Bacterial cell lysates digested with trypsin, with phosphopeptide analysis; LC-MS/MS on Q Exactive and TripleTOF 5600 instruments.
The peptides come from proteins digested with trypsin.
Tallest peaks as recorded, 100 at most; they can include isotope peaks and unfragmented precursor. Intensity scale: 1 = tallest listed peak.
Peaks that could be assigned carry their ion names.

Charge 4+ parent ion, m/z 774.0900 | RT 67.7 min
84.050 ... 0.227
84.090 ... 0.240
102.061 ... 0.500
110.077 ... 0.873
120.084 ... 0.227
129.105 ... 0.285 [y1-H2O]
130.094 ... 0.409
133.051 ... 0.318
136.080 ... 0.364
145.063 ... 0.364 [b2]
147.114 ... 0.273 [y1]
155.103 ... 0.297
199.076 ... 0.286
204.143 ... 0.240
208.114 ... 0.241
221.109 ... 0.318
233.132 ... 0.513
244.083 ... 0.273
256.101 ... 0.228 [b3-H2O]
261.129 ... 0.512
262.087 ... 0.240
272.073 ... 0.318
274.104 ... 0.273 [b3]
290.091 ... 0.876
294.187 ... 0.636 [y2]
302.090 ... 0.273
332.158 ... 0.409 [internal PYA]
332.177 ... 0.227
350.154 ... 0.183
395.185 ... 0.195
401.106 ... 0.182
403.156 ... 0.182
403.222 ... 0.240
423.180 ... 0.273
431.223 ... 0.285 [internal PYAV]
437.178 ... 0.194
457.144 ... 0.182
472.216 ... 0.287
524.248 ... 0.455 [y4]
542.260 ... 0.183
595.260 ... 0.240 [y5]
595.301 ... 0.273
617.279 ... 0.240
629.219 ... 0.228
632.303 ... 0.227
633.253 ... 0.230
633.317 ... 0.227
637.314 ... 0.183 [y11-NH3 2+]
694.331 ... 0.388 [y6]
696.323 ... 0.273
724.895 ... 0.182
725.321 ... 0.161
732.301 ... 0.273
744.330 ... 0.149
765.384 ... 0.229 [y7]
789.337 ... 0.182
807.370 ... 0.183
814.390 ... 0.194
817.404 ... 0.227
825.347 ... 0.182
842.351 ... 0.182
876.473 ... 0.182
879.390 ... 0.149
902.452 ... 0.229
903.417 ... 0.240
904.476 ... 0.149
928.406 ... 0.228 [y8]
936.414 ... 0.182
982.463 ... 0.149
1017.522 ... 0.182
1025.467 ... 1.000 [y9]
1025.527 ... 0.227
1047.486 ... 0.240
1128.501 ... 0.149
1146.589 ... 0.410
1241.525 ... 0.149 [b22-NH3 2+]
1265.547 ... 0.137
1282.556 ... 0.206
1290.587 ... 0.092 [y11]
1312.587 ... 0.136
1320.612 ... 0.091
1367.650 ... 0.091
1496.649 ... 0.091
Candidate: SGEC(+57.02)ELQDM(+15.99)THLTGVEHQPYAVADDFK (confidence 90%)
Mods: carbamidomethylation on C4 and oxidation on M9; Elemental formula: C131H197N35O48S2; Mass error: -5.9 ppm; Share of listed intensity explained: 25%; Bonds covered: 11 of 26; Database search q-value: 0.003; Neutral mass: 3092.331 Da